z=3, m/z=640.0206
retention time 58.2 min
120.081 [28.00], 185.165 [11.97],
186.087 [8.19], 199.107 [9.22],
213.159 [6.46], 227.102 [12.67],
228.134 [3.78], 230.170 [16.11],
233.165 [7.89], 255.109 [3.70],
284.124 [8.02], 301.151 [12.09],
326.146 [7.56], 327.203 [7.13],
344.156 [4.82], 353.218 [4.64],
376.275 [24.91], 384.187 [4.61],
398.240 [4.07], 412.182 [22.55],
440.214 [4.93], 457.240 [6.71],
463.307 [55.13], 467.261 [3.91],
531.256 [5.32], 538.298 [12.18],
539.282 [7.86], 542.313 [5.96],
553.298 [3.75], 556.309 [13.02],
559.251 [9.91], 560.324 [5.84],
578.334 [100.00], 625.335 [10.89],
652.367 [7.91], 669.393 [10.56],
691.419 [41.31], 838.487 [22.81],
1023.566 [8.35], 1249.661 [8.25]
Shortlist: {"VLNASAIPEGQFIDSK(+229.16)": "99%"}
Modified residues: a TMT 6/10/11-plex tag on K16
Formula: C83[13C]4H141N20[15N]O27
Calculated monoisotopic mass: 1917.0410 Da
Share of listed intensity explained: 88%
Bonds covered: 11 of 15
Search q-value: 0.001
Fragment ions: {"120.08": "imm(F)", "185.17": "a2+", "186.09": "int NA", "199.11": "int PE-CO", "213.16": "b2+", "227.10": "int PE", "228.13": "int LN", "230.17": "cleaved tag", "284.12": "int PEG", "327.20": "b3+", "344.16": "int NASA", "376.28": "y1+", "398.24": "b4+", "412.18": "int PEGQ", "463.31": "y2+", "467.26": "b5-H2O+", "538.30": "b6-H2O+", "539.28": "b6-NH3+", "556.31": "b6+", "559.25": "int PEGQF", "560.32": "y3-H2O+", "578.33": "y3+", "625.34": "y9++", "652.37": "b7-NH3+", "669.39": "b7+", "691.42": "y4+", "838.49": "y5+", "1023.57": "y7+", "1249.66": "y9+"}

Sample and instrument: Species: Mus musculus. Experimental condition: strain: C57BL/6J; material: quadriceps muscle; extract: TiO2 phosphopeptide enrichment (acetyl-lysine flow-through); sex: female; mixed groups: young, aged, aged + Corylin, pooled reference. Proteins were proteolysed with trypsin. The data come from Orbitrap Fusion Lumos.